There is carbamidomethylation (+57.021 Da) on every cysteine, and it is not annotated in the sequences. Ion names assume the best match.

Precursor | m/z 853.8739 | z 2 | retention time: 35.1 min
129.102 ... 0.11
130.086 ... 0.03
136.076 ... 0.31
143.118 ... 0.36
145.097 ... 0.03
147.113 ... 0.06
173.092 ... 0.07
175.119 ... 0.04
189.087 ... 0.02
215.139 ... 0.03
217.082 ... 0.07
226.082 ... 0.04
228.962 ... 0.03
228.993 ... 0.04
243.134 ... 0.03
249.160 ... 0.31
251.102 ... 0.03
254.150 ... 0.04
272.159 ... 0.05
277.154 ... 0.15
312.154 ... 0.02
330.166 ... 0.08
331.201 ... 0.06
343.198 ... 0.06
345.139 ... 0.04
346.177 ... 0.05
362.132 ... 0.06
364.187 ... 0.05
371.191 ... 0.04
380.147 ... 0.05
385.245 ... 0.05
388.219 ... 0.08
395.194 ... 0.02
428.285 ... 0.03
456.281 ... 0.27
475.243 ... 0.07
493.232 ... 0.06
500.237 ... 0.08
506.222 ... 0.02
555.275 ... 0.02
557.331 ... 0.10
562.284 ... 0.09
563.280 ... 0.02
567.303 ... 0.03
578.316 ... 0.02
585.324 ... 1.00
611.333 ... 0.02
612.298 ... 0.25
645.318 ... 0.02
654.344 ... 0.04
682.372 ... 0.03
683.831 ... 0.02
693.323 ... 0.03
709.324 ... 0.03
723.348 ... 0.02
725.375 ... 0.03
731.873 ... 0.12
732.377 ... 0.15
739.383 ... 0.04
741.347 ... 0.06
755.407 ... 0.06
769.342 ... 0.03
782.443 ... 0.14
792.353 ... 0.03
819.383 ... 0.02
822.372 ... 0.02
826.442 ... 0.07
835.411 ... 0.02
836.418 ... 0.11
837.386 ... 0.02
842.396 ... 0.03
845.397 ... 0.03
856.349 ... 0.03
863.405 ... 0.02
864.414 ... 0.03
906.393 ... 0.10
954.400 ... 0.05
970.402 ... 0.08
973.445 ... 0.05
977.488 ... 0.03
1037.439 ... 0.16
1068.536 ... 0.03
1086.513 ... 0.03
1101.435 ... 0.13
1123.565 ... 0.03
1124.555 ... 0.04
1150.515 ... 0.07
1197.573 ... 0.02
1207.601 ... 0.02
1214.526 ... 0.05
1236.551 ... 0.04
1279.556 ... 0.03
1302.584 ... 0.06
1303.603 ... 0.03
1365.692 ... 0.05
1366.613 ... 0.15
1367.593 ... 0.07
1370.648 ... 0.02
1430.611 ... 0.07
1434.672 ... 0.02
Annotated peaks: 147.113 -> y1 +K, 331.201 -> y3 +PS, 388.219 -> y4 +G, 475.243 -> y5 +S, 562.284 -> y6 +S, 709.324 -> y7 +M[Oxidation], 856.349 -> y8 +M[Oxidation], 970.402 -> y9 +N, 1101.435 -> y10 +M, 1214.526 -> y11 +L, 1430.611 -> y13 +SE, 277.154 -> b2 +IY, 364.187 -> b3 +S, 493.232 -> b4 +E, 129.102 -> y1-18, 130.086 -> y1-17, 371.191 -> y4-17, 645.318 -> y7-64, 792.353 -> y8-64, 1037.439 -> y10-64, 346.177 -> b3-18, 249.160 -> a2, 312.154 -> internal SEL-18, 330.166 -> internal SEL, 362.132 -> internal YSE-18, 380.147 -> internal YSE, 136.076 -> imm. Y
Match: IYSELMNM[Oxidation]M[Oxidation]SSGPSK (55%); alternatively IYSELM[Oxidation]NM[Oxidation]MSSGPSK (30%); alternatively IYSELM[Oxidation]NMM[Oxidation]SSGPSK (10%)

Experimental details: Recorded for this sample: organism: Metallosphaera javensis; material: whole cells; treatment: none (host monoculture). Peptides were generated by digestion with trypsin. Instrument = Orbitrap Exploris 480; fragmentation = HCD.